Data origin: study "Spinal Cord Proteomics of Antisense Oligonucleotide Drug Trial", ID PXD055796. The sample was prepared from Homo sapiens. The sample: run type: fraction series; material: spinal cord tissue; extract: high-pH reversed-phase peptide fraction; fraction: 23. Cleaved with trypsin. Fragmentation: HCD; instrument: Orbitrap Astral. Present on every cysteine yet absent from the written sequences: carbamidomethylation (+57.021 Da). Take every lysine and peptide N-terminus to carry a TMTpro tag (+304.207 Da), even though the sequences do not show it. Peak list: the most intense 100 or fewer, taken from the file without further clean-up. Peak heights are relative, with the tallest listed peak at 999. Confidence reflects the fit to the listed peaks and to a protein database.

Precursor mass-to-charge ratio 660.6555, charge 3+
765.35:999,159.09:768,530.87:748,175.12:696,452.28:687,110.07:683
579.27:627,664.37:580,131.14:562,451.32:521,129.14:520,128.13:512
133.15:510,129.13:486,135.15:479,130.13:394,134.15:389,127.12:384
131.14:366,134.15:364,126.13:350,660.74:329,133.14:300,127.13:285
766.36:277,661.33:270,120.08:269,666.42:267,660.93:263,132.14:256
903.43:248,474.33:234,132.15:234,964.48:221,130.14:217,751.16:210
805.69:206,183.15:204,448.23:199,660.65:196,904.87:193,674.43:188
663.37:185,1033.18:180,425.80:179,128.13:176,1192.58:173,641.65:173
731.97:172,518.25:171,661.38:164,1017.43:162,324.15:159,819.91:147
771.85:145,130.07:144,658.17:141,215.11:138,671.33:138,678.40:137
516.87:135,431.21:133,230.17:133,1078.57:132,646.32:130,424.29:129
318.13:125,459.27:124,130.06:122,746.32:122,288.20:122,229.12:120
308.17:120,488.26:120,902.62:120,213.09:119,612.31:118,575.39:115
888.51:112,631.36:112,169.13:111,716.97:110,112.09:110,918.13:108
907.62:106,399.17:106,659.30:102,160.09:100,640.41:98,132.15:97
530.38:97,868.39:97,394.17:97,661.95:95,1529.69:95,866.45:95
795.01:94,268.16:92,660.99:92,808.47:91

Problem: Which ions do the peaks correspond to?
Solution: H immonium 110.07, R-NH3 immonium 112.09, F immonium 120.08, reporter ion 126.13, reporter ion 127.12, reporter ion 127.13, reporter ion 128.13, reporter ion 128.13, reporter ion 129.13, reporter ion 129.14, reporter ion 130.13, reporter ion 130.14, reporter ion 131.14, reporter ion 131.14, reporter ion 132.14, reporter ion 132.15, reporter ion 132.15, reporter ion 133.14, reporter ion 133.15, reporter ion 134.15, reporter ion 134.15, reporter ion 135.15, W immonium 159.09, W immonium isotope 160.09, y1 175.12, y2-NH3 318.13, a1 424.29, y3-NH3 431.21, y3 448.23, b1 452.28, y4 579.27, parent+++ 660.65, parent+++ isotope 660.99, b3 664.37, y5 765.35, y5 isotope 766.36, b11++ 903.43, y7 1017.43

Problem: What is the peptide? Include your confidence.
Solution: FPDWLDHWMLCR
Estimated confidence: 99%